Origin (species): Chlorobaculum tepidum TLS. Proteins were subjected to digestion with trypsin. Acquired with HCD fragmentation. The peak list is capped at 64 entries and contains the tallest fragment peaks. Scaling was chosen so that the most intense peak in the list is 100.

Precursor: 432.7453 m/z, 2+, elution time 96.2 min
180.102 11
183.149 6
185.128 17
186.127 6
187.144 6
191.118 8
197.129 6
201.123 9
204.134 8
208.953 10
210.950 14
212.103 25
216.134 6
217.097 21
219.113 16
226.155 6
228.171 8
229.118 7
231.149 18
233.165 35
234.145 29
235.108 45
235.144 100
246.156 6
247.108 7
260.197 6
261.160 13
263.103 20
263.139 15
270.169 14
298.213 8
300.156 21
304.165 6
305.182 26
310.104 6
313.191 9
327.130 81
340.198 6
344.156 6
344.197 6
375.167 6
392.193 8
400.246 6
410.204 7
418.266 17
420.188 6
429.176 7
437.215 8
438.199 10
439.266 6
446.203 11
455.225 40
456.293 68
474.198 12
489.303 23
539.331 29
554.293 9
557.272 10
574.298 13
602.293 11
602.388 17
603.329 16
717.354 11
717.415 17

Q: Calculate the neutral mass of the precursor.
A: 863.476 Da, from (m/z − 1.00728) × 2.

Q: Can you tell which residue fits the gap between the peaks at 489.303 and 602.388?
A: With a residue mass of 113.084, leucine or isoleucine (L/I) matches the gap of 113.085.

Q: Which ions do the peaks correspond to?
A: y2+ +SK 234.15; y3+ +A 305.18; y4+ +L 418.27; y5+ +A 489.30; y6+ +I 602.39; y7+ +D 717.42; b2+ +FD 263.10; y2-H2O+ 216.13; y4-NH3++ 201.12; a2+ 235.11

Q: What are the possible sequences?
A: {"FDIALASK": "very strong"}

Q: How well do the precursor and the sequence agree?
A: The error is +0.9 ppm, given a calculated m/z of 432.7449.

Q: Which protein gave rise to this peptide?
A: Thiamine-phosphate pyrophosphorylase, putative (CT1174, Q8KD80), residues 84 to 91.

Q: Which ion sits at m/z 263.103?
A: Peak at m/z 263.103, assigned b2+: the first 2 residues (FD), charge 1+.